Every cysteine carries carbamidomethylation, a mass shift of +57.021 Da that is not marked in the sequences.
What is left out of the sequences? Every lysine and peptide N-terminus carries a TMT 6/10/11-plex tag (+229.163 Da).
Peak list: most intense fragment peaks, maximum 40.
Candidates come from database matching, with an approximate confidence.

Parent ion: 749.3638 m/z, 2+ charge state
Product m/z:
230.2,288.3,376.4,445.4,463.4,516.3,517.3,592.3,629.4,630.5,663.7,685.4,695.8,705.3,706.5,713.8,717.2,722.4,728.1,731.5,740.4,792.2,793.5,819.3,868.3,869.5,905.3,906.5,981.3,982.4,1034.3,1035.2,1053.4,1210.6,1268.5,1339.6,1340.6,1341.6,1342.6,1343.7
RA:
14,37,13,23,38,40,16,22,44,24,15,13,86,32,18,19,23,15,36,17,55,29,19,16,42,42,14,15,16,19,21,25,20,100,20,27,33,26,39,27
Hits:
#1 NMGSAEFEDIR [60%]
Peak labels: 288.3 -> y2 | 740.4 -> p-18(2+) | 819.3 -> b6 | 1210.6 -> b9

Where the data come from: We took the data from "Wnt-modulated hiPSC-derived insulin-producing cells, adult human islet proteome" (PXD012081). Sample organism: Homo sapiens. Sample details: run type: fraction series; material: hiPSC-derived pancreatic endocrine cells and adult pancreatic islets (mixed in TMT pool); extract: basic pH reversed-phase peptide fraction. Proteins were cut into peptides with trypsin. Fragmentation was carried out by CID, with Orbitrap Fusion as the instrument. Fragment masses are of low resolution, good to about 0.5 m/z.